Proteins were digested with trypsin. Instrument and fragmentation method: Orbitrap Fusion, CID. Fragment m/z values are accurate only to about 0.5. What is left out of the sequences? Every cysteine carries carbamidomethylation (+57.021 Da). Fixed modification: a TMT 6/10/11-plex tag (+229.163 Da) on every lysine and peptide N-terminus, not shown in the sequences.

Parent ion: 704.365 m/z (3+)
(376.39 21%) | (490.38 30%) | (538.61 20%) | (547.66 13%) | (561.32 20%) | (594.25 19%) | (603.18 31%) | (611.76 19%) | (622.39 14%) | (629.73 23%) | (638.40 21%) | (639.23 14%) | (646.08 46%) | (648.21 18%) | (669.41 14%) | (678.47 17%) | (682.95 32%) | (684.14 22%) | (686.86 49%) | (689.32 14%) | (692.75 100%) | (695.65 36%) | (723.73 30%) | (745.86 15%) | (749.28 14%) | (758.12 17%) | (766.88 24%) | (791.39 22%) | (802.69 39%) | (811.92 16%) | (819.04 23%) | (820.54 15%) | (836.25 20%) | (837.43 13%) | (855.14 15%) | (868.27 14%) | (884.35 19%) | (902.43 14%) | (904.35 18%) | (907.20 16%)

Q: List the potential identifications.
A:
1. DLLGYLNGEASTSASIDR: near certain

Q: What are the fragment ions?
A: 490.38 [y4], 547.66 [y11 2+], 561.32 [y5], 603.18 [b9 2+], 638.40 [b10 2+], 648.21 [y6], 749.28 [y7], 791.39 [b5], 836.25 [y8], 837.43 [y8 isotope], 855.14 [b15 2+], 884.35 [y17 2+], 904.35 [b6], 907.20 [y9]

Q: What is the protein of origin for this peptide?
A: Parafibromin (CDC73, Q6P1J9), residues 93 to 110.